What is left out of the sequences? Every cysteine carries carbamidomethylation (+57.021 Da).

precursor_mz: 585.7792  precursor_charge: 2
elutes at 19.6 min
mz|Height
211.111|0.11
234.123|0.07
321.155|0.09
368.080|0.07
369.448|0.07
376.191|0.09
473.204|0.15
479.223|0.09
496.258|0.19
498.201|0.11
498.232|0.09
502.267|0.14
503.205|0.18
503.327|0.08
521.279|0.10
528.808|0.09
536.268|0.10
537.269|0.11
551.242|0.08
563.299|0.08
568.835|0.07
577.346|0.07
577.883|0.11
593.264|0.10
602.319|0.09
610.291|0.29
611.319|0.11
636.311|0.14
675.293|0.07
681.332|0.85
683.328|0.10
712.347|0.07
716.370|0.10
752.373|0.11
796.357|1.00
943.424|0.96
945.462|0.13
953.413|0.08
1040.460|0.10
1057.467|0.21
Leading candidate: INFDANSAYR
Match confidence: near certain
Modified residues: none
Chemical formula: C51H75N15O17
Calculated mass: 1169.5465 Da
Mass error: -2.3 ppm
Matched intensity: 56%
Backbone bonds with an ion: 5 of 9
Source protein: Succinate-CoA ligase ADP-forming subunit beta (SUCLA2, A0AC11DKJ9)
Location: 281-290
Protein's organism: Ovis aries
Ion assignments: b2-NH3 at 211.111 | y2-NH3 at 321.155 | b4-NH3 at 473.204 | y4-NH3 at 479.223 | y5-NH3 at 593.264 | y5 at 610.291 | y6 at 681.332 | y7 at 796.357 | y8 at 943.424 | y9 at 1057.467

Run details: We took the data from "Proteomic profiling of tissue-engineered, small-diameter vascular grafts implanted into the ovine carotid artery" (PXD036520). Organism of origin: Ovis aries. Tissue homogenised in T-PER with protease inhibitors, acetone precipitation, urea, DTT/iodoacetamide, trypsin digestion, stage-tip desalting; label-free shotgun UHPLC-MS/MS on timsTOF Pro. The digest was prepared with trypsin. MS used: timsTOF Pro.